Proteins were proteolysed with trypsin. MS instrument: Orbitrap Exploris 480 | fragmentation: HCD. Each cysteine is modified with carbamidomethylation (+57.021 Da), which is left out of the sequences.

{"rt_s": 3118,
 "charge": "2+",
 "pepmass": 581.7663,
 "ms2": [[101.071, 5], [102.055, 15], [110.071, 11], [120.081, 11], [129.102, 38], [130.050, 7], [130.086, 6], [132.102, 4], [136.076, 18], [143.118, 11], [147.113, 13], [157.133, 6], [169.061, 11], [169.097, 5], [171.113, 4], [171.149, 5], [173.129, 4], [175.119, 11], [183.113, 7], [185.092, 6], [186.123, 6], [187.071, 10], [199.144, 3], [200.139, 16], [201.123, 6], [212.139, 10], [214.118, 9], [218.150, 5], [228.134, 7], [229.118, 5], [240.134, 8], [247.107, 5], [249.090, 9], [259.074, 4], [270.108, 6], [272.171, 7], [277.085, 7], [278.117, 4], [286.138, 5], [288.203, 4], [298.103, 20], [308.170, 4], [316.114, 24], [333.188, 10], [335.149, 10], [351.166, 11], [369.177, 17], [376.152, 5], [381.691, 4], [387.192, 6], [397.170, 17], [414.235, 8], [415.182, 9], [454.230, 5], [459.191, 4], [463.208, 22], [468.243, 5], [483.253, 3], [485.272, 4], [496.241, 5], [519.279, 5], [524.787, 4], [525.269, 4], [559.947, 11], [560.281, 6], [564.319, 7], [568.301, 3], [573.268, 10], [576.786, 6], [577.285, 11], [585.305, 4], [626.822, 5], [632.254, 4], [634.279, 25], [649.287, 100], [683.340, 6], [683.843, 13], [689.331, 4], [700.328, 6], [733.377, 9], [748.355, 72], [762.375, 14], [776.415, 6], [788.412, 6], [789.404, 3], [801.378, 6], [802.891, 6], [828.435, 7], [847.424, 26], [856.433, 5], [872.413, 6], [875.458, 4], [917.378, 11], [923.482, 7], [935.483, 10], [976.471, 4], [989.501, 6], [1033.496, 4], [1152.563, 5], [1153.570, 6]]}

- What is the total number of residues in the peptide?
  It contains 9 residues.

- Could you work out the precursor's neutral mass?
  1161.518 Da, which is the difference m/z − 1.00728 multiplied by 2.

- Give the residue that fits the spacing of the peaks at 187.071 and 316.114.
  The distance between the peaks is 129.043, which fits the residue mass of glutamate (E), 129.043.

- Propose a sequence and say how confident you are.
  EGEVVWQCR (high)

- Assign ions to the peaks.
  y1 at 175.119 | y2 at 335.149 | y3 at 463.208 | y4 at 649.287 | y5 at 748.355 | y6 at 847.424 | y7 at 976.471 | y8 at 1033.496 | b2 at 187.071 | b3 at 316.114 | b4 at 415.182 | b6 at 700.328 | y4-NH3 at 632.254 | b2-H2O at 169.061 | b3-H2O at 298.103 | b4-H2O at 397.170 | b5-H2O at 496.241 | a1 at 102.055 | int(GEV) at 286.138 | imm. Q at 101.071
Probably co-isolated: M(+15.99)EVNVYNIKGEDTGR, 3+, precursor 580.95. Ions: b2 at 277.085 | y3 at 333.188 | b3 at 376.152 | y6 at 634.279 | y7 at 762.375 | y8 at 875.458 | y9 at 989.501 | y10 at 1152.563